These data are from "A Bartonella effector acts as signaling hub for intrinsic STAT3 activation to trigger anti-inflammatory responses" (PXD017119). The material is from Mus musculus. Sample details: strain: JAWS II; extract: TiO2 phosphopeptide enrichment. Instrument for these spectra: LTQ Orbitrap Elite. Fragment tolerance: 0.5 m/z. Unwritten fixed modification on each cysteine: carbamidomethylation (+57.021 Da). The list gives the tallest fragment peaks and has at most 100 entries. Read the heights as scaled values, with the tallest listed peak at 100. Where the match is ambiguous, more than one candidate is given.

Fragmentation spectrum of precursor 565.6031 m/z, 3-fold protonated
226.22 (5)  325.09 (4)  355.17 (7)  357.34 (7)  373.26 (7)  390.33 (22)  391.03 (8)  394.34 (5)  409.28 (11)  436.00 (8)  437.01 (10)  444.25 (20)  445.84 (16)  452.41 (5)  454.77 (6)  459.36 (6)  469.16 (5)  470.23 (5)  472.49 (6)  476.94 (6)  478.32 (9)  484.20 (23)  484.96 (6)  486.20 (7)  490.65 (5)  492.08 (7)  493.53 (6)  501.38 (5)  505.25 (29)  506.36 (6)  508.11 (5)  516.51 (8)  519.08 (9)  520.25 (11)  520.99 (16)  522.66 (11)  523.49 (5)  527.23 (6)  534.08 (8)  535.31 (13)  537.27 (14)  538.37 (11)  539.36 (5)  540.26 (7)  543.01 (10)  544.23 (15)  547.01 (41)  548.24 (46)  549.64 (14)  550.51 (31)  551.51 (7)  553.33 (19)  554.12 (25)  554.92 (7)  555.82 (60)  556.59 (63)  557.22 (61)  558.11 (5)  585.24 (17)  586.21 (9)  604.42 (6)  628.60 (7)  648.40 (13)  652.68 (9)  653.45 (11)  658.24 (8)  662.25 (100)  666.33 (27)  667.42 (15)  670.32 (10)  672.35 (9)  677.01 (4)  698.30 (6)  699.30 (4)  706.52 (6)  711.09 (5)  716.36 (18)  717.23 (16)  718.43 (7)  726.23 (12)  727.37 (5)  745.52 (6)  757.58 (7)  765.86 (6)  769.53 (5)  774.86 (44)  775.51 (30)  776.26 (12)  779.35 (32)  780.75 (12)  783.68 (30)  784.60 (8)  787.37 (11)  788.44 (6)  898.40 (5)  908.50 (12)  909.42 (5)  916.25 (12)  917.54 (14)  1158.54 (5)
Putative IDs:
* FNQEM(+15.99)Y(+79.97)VTRGIIK: 0.80
* FNQEM(+15.99)YVT(+79.97)RGIIK: 0.15
These differ only in where the modification sits.
Source protein: Tektin-like protein 1 (Tektl1, Q9D4K7) | Location: 367-379 | Organism: Mus musculus
Explained peaks, taking the likeliest candidate: y3 at 373.26, b3 at 390.33, b4 at 519.08, b10^2+ at 662.25, b5 at 666.33, b5 13C at 667.42, b12^2+ or y12^2+ at 774.86